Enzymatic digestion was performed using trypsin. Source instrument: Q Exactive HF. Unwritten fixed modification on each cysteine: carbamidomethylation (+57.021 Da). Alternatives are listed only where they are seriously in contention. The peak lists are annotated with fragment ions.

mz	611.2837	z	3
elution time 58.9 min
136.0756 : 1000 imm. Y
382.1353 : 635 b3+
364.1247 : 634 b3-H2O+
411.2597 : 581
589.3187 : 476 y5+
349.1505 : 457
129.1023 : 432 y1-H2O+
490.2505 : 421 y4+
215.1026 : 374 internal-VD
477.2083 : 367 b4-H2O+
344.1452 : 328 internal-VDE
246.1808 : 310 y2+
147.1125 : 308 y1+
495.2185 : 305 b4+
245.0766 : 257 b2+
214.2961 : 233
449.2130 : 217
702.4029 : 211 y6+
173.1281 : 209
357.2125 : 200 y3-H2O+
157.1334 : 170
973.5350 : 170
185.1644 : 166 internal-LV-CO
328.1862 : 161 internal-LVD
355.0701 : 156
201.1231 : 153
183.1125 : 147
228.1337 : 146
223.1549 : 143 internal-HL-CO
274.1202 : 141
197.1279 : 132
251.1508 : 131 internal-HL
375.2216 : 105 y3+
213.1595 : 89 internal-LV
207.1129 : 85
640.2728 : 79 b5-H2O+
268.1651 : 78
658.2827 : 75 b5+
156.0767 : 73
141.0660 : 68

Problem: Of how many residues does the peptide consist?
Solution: A total of 16 residues.

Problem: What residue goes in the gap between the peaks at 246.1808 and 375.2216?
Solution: Here the gap is 129.0408, a match for glutamate (E) with its residue mass of 129.0426.

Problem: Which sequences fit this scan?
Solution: EDHLYNGDDALVDEVK
ID confidence: secure
Other candidates: none

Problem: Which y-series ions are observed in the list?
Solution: y1, y2, y3, y4, y5 and y6.

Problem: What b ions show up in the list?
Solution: b2, b3, b4 and b5.

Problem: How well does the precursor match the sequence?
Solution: The error is +1.1 ppm relative to the theoretical m/z of 611.2830.

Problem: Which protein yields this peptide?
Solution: Auxilin-like clathrin uncoating factor SWA2 (SWA2, Q06677), residues 128 to 143.